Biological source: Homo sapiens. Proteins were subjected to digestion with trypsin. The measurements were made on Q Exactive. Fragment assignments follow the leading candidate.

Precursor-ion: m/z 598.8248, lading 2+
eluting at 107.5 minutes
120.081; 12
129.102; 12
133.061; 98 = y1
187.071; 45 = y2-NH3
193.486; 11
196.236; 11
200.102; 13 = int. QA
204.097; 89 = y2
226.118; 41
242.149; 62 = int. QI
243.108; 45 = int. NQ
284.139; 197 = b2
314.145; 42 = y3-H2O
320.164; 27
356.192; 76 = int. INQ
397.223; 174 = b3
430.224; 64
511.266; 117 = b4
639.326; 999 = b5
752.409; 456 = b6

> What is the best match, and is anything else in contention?
PWINQILQAN (99%)

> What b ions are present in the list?
b2, b3, b4, b5 and b6.

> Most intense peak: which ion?
m/z 639.326 is assigned as b5, that is, the first 5 residues (PWINQ), charge 1+.

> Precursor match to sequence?
+0.1 ppm, based on a calculated m/z of 598.8248.